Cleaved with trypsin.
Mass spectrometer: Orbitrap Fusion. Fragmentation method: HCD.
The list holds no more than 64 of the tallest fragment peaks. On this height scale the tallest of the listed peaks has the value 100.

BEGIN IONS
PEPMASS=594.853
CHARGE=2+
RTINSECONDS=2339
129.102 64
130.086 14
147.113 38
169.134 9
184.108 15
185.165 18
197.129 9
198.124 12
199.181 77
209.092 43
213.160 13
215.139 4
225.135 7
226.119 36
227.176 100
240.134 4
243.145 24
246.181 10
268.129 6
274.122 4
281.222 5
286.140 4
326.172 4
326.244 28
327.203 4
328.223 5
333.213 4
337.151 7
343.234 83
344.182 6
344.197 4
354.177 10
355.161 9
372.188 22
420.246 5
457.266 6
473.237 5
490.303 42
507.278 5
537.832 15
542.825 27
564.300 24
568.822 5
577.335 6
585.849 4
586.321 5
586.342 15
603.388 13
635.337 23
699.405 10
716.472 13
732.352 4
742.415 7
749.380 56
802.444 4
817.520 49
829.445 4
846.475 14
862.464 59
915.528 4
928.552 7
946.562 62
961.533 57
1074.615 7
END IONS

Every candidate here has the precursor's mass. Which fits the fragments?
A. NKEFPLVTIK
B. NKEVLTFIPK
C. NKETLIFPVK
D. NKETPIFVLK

(C)

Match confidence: 99%
Ion assignments:
* 129.10 = y1-18
* 130.09 = y1-17
* 147.11 = y1
* 169.13 = internal PV-28
* 197.13 = internal PV
* 215.14 = internal TL
* 225.14 = b2-18
* 226.12 = b2-17
* 243.15 = b2
* 246.18 = y2
* 326.17 = internal ETL-18
* 328.22 = internal TLI
* 343.23 = y3
* 344.18 = internal ETL
* 344.20 = a3
* 354.18 = b3-18
* 355.16 = b3-17
* 372.19 = b3
* 457.27 = internal ETLI
* 473.24 = b4
* 490.30 = y4
* 537.83 = y9^2+
* 585.85 = p-18^2+
* 586.32 = b5
* 586.34 = p-17^2+
* 603.39 = y5
* 699.41 = b6
* 716.47 = y6
* 817.52 = y7
* 829.45 = b7-17
* 846.48 = b7
* 928.55 = y8-18
* 946.56 = y8
Likely also present: ILVLNAGSSSVK, charge 2, m/z 594.35; its peaks: b2 227.18, b3 326.24, y3 333.21, y4 420.25, y5 507.28, y6 564.30, y7 635.34, y8 749.38, y9 862.46, y10 961.53, y11 1074.62